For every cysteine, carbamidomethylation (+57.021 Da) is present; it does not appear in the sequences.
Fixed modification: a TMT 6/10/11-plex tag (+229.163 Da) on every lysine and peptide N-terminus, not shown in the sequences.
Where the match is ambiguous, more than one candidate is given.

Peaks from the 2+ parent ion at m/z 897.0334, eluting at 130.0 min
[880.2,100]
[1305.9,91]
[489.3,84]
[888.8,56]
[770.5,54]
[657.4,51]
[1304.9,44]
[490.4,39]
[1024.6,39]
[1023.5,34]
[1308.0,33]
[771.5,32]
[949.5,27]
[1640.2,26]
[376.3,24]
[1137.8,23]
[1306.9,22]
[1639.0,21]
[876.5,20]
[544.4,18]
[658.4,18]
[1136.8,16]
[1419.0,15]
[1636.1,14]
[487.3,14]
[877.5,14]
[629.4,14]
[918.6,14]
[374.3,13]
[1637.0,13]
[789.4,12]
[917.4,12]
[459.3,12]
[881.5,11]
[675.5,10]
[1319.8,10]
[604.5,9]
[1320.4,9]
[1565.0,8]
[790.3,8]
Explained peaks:
* 374.3 = b2
* 376.3 = y1
* 459.3 = a3
* 487.3 = b3
* 489.3 = y2
* 544.4 = b4
* 604.5 = y3
* 629.4 = a5
* 657.4 = b5
* 658.4 = b5 iso1
* 675.5 = y4
* 770.5 = b6
* 771.5 = b6 iso1
* 789.4 = y5
* 790.3 = y5 iso1
* 876.5 = y6
* 877.5 = y6 iso1
* 917.4 = b7
* 1023.5 = y7
* 1136.8 = y8
* 1304.9 = b11
Candidates:
  GSIGLIFSNADLK - very strong
Mods: only the fixed ones; Error: +1.2 ppm; Explained intensity: 48%; Bonds covered: 11 of 12; Protein match: 60S acidic ribosomal protein P0 (PAPYR_723, A0ABQ8UW67); Taxon: Paratrimastix pyriformis

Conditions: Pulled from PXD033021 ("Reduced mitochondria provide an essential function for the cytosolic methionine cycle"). Sample species: Paratrimastix pyriformis. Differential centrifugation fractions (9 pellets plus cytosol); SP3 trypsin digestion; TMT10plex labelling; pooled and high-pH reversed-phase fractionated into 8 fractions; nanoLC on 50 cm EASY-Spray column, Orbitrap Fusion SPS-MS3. Sample conditions: material: cells; tmt channels: differential centrifugation subcellular fractions (LOPIT). Enzyme: trypsin. Precursors were fragmented using CID; instrument: Orbitrap Fusion. Fragment tolerance: 0.5 m/z.